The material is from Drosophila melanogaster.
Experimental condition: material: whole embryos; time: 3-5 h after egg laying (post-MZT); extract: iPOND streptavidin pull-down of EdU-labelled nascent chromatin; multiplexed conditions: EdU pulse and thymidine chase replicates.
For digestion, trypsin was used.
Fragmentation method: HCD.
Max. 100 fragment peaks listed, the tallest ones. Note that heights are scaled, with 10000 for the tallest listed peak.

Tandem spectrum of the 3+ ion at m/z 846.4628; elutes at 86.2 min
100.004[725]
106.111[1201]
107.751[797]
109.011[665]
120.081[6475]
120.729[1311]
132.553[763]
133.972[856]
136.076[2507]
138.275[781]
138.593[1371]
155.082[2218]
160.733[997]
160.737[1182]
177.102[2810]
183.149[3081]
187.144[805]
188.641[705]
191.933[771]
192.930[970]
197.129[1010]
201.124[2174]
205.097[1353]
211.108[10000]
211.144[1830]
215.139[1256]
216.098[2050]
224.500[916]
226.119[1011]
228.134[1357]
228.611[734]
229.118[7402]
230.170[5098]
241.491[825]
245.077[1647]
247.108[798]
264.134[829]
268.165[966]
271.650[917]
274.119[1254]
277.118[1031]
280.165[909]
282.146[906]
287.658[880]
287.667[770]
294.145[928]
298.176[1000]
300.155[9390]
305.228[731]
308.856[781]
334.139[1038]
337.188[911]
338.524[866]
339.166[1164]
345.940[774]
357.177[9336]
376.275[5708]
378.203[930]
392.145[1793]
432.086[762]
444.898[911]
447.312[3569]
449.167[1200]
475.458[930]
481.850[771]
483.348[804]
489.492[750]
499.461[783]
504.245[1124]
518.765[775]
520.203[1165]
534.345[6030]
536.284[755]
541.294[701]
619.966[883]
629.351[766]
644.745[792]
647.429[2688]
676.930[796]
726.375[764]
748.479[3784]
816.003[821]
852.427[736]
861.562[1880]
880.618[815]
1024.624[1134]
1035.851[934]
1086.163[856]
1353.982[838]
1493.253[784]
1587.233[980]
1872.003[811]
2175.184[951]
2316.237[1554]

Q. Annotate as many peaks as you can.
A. immonium F at 120.081; immonium Y at 136.076; internal-GP at 155.082; internal-GF-CO at 177.102; internal-PL-CO at 183.149; internal-LT-CO at 187.144; y(1) 2+ at 188.641; internal-LT-H2O at 197.129; a(2) at 201.124; internal-GF at 205.097; b(2)-H2O at 211.108; internal-PL at 211.144; internal-LT at 215.139; internal-SQ at 216.098; internal-AGP at 226.119; internal-VAG at 228.134; b(2) at 229.118; whole tag at 230.170; internal-ED at 245.077; internal-GPL at 268.165; internal-FE at 277.118; internal-PLS-H2O at 280.165; b(3)-H2O at 282.146; internal-PLS at 298.176; b(3) at 300.155; internal-GFE at 334.139; b(4)-H2O at 339.166; b(4) at 357.177; y(1) at 376.275; internal-YLT at 378.203; internal-FED at 392.145; y(2) at 447.312; internal-GFED at 449.167; b(5) at 504.245; y(3) at 534.345; y(4) at 647.429; y(5) at 748.479; y(6) at 861.562; y(7) at 1024.624

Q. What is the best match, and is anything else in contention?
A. {"[Acetyl]-SVAGFEDIVAGPLSQYLTLSAK[TMT6plex]": "high"}

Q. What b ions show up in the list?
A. b2, b3, b4 and b5.

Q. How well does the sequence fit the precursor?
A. Error +1.5 ppm vs. calculated m/z 846.4615.

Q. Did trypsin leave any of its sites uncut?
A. It has none.

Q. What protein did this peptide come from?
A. Adenylyl cyclase-associated protein (capt, Q9VPX6), residues 361 to 382.